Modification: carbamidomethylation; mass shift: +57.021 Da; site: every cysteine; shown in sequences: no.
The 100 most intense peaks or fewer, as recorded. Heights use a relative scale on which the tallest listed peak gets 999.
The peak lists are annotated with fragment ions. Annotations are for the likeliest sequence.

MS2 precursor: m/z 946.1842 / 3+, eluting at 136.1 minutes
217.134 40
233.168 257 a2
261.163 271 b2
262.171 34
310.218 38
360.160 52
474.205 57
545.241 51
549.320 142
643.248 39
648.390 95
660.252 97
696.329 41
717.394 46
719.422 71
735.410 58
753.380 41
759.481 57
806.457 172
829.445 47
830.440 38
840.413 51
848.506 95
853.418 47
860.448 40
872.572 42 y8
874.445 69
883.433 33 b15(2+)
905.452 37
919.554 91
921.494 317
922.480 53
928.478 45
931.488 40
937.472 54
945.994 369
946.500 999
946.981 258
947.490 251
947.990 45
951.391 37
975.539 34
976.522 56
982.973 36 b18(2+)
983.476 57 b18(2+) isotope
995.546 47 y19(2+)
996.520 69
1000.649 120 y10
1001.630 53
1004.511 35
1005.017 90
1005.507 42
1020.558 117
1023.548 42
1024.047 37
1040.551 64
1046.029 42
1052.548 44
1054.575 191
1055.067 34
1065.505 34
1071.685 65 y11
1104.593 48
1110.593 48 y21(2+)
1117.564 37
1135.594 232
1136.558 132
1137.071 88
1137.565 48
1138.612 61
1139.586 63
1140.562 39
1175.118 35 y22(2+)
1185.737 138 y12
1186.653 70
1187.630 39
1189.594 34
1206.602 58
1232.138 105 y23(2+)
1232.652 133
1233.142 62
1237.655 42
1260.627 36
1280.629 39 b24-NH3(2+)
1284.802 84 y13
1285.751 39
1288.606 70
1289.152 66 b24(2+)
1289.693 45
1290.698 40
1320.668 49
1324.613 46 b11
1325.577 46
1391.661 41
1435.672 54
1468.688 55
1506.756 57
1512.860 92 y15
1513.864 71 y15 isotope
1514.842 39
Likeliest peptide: LFLNEDDKPHN(+0.98)PMVNAGAIVVTSLIK
Probability: 0.80
Alternatives: none of these, 0.20

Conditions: The sample analysed here came from Homo sapiens. Human proximal tubular HK-2 cells were exposed to sodium oxalate (with sodium selenite also studied) to investigate oxalate-induced injury and ferroptosis by label-free proteomics. These runs hold untreated HK-2 cells and sodium oxalate-treated cells, three replicates each. Experimental condition: strain: HK-2; material: cells. Peptides were produced with trypsin as the protease. The fragmentation method was HCD, and the measurements were made on Q Exactive.